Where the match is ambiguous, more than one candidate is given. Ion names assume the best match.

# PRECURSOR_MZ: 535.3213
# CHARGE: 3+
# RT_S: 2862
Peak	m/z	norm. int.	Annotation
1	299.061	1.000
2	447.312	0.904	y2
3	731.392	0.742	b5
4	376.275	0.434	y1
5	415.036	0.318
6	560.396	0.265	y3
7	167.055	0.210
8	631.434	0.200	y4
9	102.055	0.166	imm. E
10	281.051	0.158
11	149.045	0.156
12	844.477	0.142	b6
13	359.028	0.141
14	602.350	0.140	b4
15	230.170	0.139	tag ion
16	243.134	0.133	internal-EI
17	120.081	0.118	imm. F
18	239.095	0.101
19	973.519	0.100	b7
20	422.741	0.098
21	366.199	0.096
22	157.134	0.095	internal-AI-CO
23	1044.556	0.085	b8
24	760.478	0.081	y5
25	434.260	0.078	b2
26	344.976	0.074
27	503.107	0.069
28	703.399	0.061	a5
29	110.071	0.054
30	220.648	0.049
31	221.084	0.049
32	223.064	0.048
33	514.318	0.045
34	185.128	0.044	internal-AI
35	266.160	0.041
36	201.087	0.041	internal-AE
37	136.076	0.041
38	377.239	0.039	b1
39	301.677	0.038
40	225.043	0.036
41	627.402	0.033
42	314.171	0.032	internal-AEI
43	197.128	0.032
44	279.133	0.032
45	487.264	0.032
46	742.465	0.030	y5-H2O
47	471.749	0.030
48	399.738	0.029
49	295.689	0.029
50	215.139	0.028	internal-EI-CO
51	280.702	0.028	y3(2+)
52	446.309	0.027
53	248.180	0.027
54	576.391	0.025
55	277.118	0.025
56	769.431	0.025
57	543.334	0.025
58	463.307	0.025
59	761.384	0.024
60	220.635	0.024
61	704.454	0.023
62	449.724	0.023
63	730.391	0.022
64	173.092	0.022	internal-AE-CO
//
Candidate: (+229.16)-FGPAEIEAIAK(+229.16)
Probability: 99%
PTMs: a TMT 6/10/11-plex tag on the N-terminus and a TMT 6/10/11-plex tag on K11
Formula: C69[13C]8H124N14[15N]2O20
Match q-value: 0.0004
Source protein: Type I-E CRISPR-associated protein Cas7/Cse4/CasC (cas7e, A0ABX6ND85)
Precursor neutral mass: 1602.942 Da
Cleavage: one end was not made by the enzyme
Order not fixed by the main ion series: P3-A4

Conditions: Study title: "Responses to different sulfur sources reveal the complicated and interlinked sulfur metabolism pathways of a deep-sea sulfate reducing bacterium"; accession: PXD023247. The sample analysed here came from Oceanidesulfovibrio marinus. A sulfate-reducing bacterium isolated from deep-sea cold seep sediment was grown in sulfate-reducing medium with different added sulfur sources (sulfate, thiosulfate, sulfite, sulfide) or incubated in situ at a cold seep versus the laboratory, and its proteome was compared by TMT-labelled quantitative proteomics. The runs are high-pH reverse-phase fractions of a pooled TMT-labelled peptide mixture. Sample details: run type: fraction series; strain: CS1; material: cells. The peptides result from digestion with trypsin. Instrument: Q Exactive Plus, HCD.